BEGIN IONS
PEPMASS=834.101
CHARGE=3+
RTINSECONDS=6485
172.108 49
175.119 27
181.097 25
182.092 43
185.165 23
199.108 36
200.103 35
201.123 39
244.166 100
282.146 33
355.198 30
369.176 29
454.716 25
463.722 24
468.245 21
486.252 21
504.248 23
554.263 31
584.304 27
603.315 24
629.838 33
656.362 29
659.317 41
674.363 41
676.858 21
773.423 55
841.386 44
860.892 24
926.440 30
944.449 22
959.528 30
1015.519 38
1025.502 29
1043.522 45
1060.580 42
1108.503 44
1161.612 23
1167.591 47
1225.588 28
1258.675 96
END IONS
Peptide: QAPPPHTEPSTVPTTSVVAVMEPK
Conf.: fairly high
Not ruled out: none found
Modifications: none; Molecular formula: C110H178N28O36S; Calculated mass: 2499.2679 Da; Cleavages seen: 10 of 23; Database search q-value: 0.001; Taxon: Caenorhabditis elegans; Observed mass: 2499.281 Da
Fragment ions: 172.11: a2; 181.10: internal PT-H2O; 182.09: b2-H2O; 199.11: internal PT; 200.10: b2; 201.12: internal TV; 244.17: y2; 355.20: y3-H2O; 504.25: y4; 603.32: y5; 629.84: y12^2; 659.32: internal PPPHTE; 674.36: y6; 773.42: y7; 841.39: b8-NH3; 959.53: y9; 1060.58: y10; 1161.61: y11; 1225.59: b12-NH3; 1258.68: y12

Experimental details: The study's record names Caenorhabditis elegans and Homo sapiens. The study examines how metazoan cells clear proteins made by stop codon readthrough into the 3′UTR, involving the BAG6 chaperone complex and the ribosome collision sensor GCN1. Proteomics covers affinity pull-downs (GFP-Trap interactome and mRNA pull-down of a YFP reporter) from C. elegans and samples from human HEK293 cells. The sample was digested using trypsin. Run on Q Exactive HF, fragmented with HCD.